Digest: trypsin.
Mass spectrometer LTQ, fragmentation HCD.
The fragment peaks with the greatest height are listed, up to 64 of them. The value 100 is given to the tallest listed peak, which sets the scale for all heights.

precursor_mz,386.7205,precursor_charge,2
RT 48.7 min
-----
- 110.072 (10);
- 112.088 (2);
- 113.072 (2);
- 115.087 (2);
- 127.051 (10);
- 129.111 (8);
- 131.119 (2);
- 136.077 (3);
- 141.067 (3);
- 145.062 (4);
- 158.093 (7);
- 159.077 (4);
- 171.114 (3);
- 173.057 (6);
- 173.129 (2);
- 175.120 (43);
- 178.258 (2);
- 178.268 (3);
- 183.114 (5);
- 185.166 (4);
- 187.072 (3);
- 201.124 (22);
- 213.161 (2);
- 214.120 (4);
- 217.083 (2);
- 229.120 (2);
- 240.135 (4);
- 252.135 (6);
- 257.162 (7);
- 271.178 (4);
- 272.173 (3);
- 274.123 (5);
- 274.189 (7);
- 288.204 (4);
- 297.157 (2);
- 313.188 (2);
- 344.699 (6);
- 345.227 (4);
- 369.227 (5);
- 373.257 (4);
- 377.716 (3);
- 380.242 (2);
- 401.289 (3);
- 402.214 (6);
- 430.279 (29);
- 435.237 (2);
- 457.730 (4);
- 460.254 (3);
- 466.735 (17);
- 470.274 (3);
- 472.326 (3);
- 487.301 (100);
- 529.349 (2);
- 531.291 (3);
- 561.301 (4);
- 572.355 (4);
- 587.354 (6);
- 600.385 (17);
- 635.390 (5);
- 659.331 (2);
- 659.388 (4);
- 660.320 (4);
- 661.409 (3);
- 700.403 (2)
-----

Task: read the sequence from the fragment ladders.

For precursor m/z 386.7205 and charge 2+: neutral mass 771.426 Da.

y ions in order from the C-terminus, measured from water plus a proton (19.018):
y1 175.120: +156.102 = R
y2 274.189: +99.069 = V
y3 373.257: +99.068 = V
y4 430.279: +57.022 = G
y5 487.301: +57.022 = G
y6 600.385: +113.084 = L/I
Whole peptide (MH+) minus the last y ion: 172.05 = possibly D + G

Putting the steps together: [gap 172.05]LGGVVR. This is not a full sequence. Each L may be isoleucine.

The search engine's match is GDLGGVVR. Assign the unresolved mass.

Gap 172.05 -> GD (172.048)
Calculated mass 771.424 Da; observed 771.426 Da.

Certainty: 99%
Fragment assignments:
imm R-NH3	112.088
a2+	145.062
y1-NH3+	158.093
int(LG)	171.114
b2+	173.057
y1+	175.120
int(DL-CO)	201.124
int(GGV)	214.120
int(DL)	229.120
y2-NH3+	257.162
y2+	274.189
int(GGVV)	313.188
y3+	373.257
parent-H2O++	377.716
y4+	430.279
y5-NH3+	470.274
y5+	487.301
y6+	600.385